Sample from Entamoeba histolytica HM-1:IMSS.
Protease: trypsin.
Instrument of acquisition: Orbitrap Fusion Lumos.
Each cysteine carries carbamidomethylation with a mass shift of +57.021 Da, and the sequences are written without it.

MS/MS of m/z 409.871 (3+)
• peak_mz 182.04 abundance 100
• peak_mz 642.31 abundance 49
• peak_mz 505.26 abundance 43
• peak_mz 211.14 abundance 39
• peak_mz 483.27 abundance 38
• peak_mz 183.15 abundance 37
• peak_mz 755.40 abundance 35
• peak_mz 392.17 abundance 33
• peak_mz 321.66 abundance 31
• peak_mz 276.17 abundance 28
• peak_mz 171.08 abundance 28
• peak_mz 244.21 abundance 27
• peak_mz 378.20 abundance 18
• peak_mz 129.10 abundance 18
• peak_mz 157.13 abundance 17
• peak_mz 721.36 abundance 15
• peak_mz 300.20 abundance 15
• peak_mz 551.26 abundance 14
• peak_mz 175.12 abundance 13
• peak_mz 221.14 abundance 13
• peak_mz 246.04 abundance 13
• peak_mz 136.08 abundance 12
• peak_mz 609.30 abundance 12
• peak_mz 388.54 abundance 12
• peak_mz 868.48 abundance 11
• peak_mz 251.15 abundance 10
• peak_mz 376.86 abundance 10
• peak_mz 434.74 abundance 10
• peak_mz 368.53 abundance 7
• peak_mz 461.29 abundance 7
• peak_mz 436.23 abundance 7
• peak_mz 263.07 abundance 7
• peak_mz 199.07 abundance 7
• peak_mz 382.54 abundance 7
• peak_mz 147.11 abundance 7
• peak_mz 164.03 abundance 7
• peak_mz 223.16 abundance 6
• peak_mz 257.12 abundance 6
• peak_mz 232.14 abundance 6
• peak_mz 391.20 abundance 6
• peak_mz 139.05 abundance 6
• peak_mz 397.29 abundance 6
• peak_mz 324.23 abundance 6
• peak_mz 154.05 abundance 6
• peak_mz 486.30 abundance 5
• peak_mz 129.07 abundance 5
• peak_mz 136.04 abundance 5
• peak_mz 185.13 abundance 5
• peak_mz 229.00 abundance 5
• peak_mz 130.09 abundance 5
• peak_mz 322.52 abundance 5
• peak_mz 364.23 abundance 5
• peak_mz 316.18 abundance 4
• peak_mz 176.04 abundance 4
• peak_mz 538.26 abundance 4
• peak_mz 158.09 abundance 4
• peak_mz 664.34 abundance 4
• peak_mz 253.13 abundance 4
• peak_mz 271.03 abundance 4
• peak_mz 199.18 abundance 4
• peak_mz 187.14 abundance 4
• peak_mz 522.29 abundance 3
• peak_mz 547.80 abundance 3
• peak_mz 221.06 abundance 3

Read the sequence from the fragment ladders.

The uncharged mass of the precursor at m/z 409.871 (3+) is 1226.591 Da.

Start at 19.018 (water plus a proton) and follow the y series from the C-terminus:
y1 175.12: +156.10 = R
y2 232.14: +57.02 = G
y3 392.17: +160.03 = C(+57.02)
y4 505.26: +113.09 = L/I
y5 642.31: +137.05 = H
y6 755.40: +113.09 = L/I
y7 868.48: +113.08 = L/I
Remaining mass between the last y ion and MH+: 359.12 = unidentified residues

Reading, N- to C-terminus: [359.12 Da]LLHLCGR (unresolved stretches are given as masses). Mass does not tell L from I, so L stands for either.

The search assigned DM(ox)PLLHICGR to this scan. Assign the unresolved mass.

The gap of 359.12 is DM(ox)P, calculated 359.115.
The whole peptide comes to 1226.590 Da, against 1226.591 measured.

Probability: 99%
Peak annotations: 642.31 (y5), 505.26 (y4), 483.27 (y8^2+), 755.40 (y6), 392.17 (y3), 321.66 (y5^2+), 378.20 (y6^2+), 175.12 (y1), 388.54 (parent-64^3+), 868.48 (y7), 434.74 (y7^2+), 461.29 (int PLLH), 263.07 (b2), 199.07 (b2-64), 232.14 (y2), 324.23 (int PLL), 322.52 (y8^3+), 364.23 (int LLH), 158.09 (y1-17), 253.13 (y4^2+), 522.29 (b5-64)